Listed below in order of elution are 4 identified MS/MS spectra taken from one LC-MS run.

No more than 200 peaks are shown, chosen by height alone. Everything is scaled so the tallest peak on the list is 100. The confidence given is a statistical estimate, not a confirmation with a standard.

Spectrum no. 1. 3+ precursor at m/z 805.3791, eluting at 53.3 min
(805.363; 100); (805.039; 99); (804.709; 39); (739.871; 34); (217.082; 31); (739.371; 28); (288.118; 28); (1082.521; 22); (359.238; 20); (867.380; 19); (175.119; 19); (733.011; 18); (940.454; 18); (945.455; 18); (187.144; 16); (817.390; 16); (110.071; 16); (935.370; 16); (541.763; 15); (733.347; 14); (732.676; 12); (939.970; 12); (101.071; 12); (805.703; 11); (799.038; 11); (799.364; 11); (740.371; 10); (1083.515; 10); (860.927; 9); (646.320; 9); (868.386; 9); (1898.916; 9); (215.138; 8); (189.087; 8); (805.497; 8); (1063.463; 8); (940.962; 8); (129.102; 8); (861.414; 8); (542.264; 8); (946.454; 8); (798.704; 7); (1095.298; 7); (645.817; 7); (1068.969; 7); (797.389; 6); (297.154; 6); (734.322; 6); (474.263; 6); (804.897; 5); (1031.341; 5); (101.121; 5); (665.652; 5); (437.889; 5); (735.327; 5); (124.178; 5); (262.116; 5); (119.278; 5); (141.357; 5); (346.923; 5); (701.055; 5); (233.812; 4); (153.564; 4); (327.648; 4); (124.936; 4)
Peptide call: SEAMDGTKDPAQVHQDEVDALR at M+2, secure, 99%
Calculated monoisotopic mass: 2411.1023 Da
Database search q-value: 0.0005
Protein's organism: Marchantia polymorpha
Precursor neutral mass: 2413.115 Da (M+2 peak)
Assignments:
175.119	y1 +R
359.238	y3 +AL
474.263	y4 +D
817.390	y7 +DEV
945.455	y8 +Q
1082.521	y9 +H
541.763	y9²⁺
739.371	y13²⁺
860.927	y15²⁺ +KD
939.970	y17²⁺ +GT
732.676	y20³⁺ +AMD
217.082	b2 +SE
288.118	b3 +A
935.370	b9
734.322	b14²⁺
646.320	y11-H2O²⁺
189.087	a2
798.704	parent-H2O³⁺
804.709	parent³⁺
297.154	PAQ internal
101.071	imm. Q
110.071	imm. H
542.264	y9²⁺ isotope
733.011	y20³⁺ isotope
733.347	y20³⁺ 2nd isotope
739.871	y13²⁺ isotope
740.371	y13²⁺ 2nd isotope
799.038	parent-H2O³⁺ isotope
805.039	parent³⁺ isotope
946.454	y8 isotope

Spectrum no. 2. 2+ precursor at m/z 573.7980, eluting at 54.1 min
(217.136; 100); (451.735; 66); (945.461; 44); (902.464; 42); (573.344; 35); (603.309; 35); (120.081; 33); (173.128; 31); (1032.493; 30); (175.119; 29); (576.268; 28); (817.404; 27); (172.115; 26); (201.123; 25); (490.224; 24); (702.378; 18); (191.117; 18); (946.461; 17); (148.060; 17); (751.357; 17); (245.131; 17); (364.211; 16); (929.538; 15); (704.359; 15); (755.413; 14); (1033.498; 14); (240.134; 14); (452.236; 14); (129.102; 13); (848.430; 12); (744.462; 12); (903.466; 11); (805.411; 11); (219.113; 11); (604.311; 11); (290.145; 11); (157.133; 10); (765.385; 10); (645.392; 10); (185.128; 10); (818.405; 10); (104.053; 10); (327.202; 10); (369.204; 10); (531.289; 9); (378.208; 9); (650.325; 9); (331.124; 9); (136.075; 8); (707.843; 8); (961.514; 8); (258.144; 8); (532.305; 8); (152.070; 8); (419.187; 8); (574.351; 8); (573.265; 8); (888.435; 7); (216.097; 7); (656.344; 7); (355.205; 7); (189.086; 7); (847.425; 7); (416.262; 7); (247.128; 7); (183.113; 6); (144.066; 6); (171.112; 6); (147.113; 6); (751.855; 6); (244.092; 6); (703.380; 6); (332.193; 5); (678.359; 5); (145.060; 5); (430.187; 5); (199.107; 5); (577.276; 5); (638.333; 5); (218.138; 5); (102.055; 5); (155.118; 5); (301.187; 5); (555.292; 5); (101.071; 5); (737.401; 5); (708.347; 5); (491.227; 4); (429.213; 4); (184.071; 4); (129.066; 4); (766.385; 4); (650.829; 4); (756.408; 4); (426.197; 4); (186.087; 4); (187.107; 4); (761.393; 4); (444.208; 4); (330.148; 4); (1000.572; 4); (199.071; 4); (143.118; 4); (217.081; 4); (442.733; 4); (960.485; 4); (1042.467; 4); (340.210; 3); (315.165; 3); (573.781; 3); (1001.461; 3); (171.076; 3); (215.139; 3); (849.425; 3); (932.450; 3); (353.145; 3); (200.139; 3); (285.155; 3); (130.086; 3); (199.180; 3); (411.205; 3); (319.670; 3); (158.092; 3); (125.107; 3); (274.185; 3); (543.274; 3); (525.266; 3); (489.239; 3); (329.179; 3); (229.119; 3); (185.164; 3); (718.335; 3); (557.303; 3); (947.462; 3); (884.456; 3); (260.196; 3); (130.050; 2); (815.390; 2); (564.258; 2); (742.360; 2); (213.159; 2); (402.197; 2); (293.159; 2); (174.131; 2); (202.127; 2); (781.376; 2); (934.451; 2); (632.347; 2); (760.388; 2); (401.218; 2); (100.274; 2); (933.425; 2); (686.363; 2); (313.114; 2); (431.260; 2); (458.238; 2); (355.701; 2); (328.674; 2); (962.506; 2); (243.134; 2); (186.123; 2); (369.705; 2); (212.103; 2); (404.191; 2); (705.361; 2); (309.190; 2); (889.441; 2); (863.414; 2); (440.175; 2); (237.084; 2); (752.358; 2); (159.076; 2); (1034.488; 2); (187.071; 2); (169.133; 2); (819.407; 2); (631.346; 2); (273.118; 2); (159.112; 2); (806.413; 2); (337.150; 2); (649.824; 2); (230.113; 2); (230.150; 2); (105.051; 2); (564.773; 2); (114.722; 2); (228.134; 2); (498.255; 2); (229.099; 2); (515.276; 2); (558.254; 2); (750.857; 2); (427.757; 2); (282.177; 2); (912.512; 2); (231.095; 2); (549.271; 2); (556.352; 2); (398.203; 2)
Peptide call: LSGADVLAEDR at M+1, secure, 99%
Calculated monoisotopic mass: 1144.5724 Da
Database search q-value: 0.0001
Protein's organism: Marchantia polymorpha
Precursor neutral mass: 1145.581 Da (M+1 peak)
Assignments:
175.119	y1 +R
290.145	y2 +D
419.187	y3 +E
490.224	y4 +A
603.309	y5 +L
702.378	y6 +V
817.404	y7 +D
888.435	y8 +A
945.461	y9 +G
1032.493	y10 +S
201.123	b2 +LS
258.144	b3 +G
329.179	b4 +A
444.208	b5 +D
543.274	b6 +V
158.092	y1-NH3
273.118	y2-NH3
183.113	b2-H2O
240.134	b3-H2O
426.197	b5-H2O
525.266	b6-H2O
173.128	a2
230.150	a3
301.187	a4
564.773	parent-NH3²⁺
216.097	SGA internal
244.092	GAD internal
331.124	SGAD internal
102.055	imm. E
174.131	a2 isotope
202.127	b2 isotope
491.227	y4 isotope
604.311	y5 isotope
703.380	y6 isotope
818.405	y7 isotope
819.407	y7 2nd isotope
889.441	y8 isotope
946.461	y9 isotope
947.462	y9 2nd isotope
1033.498	y10 isotope

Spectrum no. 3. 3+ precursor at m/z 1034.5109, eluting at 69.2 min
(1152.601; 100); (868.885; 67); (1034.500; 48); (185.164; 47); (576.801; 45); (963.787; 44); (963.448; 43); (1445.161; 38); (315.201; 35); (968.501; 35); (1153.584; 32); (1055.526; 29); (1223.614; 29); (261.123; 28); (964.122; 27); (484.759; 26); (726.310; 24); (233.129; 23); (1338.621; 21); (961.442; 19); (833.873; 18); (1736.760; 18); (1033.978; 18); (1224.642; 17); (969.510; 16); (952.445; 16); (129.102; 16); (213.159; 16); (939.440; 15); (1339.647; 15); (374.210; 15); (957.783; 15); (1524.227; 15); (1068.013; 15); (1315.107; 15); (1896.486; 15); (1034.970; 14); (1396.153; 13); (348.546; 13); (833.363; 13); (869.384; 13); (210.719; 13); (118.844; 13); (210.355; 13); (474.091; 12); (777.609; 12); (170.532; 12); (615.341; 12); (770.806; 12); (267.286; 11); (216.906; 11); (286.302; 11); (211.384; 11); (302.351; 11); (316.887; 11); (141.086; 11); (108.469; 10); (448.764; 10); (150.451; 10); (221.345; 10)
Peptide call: LVPYLSKEEDKDMDVDAPSPAGQTQAPAK at M+1, probable, 90%
Calculated monoisotopic mass: 3099.5070 Da
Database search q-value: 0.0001
Protein's organism: Marchantia polymorpha
Precursor neutral mass: 3100.511 Da (M+1 peak)
Assignments:
315.201	y3 +PAK
615.341	y6 +TQA
968.501	y10
484.759	y10²⁺
1152.601	y12 +PS
576.801	y12²⁺
1396.153	y26²⁺
963.448	y27³⁺ +P
213.159	b2 +LV
939.440	b16²⁺
129.102	y1-H2O
185.164	a2
963.787	y27³⁺ isotope
964.122	y27³⁺ 2nd isotope
969.510	y10 isotope

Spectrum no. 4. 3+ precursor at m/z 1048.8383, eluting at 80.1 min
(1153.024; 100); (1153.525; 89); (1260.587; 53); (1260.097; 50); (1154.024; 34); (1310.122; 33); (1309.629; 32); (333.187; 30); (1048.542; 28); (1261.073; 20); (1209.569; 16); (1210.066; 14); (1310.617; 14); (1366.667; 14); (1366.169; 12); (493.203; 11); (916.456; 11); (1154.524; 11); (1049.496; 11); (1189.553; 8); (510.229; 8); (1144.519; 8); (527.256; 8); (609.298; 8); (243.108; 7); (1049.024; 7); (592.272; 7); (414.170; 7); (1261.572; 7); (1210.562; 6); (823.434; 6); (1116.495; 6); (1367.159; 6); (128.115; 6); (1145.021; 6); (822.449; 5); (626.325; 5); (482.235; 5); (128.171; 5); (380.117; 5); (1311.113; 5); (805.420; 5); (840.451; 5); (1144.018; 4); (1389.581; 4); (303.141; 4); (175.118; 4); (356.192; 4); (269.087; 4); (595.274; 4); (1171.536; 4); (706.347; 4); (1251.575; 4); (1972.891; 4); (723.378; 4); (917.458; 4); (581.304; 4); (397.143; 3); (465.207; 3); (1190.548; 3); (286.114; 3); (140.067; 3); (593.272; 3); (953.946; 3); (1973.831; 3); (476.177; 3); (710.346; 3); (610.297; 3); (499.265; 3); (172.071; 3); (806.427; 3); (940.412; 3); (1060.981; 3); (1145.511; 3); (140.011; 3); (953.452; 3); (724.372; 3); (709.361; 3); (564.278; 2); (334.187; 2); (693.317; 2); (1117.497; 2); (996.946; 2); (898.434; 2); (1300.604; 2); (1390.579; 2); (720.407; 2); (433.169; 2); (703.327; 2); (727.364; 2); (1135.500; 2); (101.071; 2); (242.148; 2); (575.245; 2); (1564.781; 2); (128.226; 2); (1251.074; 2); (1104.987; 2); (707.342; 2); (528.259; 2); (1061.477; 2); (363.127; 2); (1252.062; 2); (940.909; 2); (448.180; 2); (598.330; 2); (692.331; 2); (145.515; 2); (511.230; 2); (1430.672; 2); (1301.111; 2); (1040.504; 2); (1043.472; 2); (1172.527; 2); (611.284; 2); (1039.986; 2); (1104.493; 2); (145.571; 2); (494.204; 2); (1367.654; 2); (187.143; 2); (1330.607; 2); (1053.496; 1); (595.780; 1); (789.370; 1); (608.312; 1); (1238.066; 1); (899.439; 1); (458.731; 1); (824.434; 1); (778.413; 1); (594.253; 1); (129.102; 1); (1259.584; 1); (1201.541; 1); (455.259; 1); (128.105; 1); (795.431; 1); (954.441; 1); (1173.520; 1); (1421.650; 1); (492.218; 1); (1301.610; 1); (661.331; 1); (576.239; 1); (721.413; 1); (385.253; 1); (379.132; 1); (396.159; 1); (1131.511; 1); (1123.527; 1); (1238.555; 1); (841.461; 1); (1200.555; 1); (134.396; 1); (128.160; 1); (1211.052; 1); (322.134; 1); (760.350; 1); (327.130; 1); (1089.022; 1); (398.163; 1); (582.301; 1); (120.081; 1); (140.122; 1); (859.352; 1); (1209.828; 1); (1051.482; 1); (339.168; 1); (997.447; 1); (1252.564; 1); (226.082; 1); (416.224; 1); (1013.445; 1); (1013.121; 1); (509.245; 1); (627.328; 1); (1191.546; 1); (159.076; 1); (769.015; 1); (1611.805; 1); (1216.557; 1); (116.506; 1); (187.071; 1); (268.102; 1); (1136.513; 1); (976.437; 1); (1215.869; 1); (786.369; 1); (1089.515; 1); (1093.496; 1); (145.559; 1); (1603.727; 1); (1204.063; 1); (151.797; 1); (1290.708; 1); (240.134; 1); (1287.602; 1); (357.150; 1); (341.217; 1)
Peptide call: GNNQLVTLPSGALSC[Carbamidomethyl]INTDGTN[Deamidated]GRGPTDGTR, secure, 98%
Calculated monoisotopic mass: 3143.4902 Da
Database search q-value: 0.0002
Precursor neutral mass: 3143.493 Da
Assignments:
175.118	y1 +R
333.187	y3 +GT
703.327	y7
916.456	y9 +GR
458.731	y9²⁺
1189.553	y12 +GTN[Deamidated]
595.274	y12²⁺
940.412	y18²⁺
996.946	y19²⁺ +L
1060.981	y21²⁺ +GA
1104.493	y22²⁺ +S
1153.024	y23²⁺ +P
1209.569	y24²⁺ +L
1260.097	y25²⁺ +T
1309.629	y26²⁺ +V
1366.169	y27²⁺ +L
172.071	b2 +GN
286.114	b3 +N
414.170	b4 +Q
527.256	b5 +L
626.325	b6 +V
727.364	b7 +T
840.451	b8 +L
898.434	y9-H2O
1171.536	y12-H2O
1144.018	y23-H2O²⁺
1144.519	y23-NH3²⁺
1200.555	y24-H2O²⁺
1251.074	y25-H2O²⁺
1251.575	y25-NH3²⁺
1300.604	y26-H2O²⁺
268.102	b3-H2O
269.087	b3-NH3
396.159	b4-H2O
397.143	b4-NH3
509.245	b5-H2O
510.229	b5-NH3
608.312	b6-H2O
609.298	b6-NH3
709.361	b7-H2O
710.346	b7-NH3
822.449	b8-H2O
823.434	b8-NH3
598.330	a6
159.076	GT internal
242.148	QL internal
243.108	NQ internal
341.217	QLV internal
356.192	NQL internal
357.150	NNQ internal
455.259	NQLV internal
101.071	imm. Q
334.187	y3 isotope
511.230	b5-NH3 isotope
528.259	b5 isotope
595.780	y12²⁺ isotope
610.297	b6-NH3 isotope
627.328	b6 isotope
824.434	b8-NH3 isotope
841.461	b8 isotope
899.439	y9-H2O isotope
917.458	y9 isotope
940.909	y18²⁺ isotope
997.447	y19²⁺ isotope
1061.477	y21²⁺ isotope
1104.987	y22²⁺ isotope
1145.021	y23-NH3²⁺ isotope
1153.525	y23²⁺ isotope
1154.024	y23²⁺ 2nd isotope
1154.524	y23²⁺ 3rd isotope
1190.548	y12 isotope
1191.546	y12 2nd isotope
1210.066	y24²⁺ isotope
1210.562	y24²⁺ 2nd isotope
1301.111	y26-H2O²⁺ isotope
1301.610	y26-H2O²⁺ 2nd isotope
1310.122	y26²⁺ isotope
1310.617	y26²⁺ 2nd isotope
1311.113	y26²⁺ 3rd isotope
1366.667	y27²⁺ isotope
1367.159	y27²⁺ 2nd isotope
1367.654	y27²⁺ 3rd isotope

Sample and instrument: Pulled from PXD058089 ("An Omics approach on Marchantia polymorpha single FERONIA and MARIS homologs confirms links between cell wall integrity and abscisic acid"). Species sampled: Marchantia polymorpha. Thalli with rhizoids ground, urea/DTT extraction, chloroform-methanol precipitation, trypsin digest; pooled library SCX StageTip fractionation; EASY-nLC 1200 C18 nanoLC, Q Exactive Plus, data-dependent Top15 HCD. Digest: trypsin. Precursors were fragmented using HCD; instrument: Q Exactive Plus.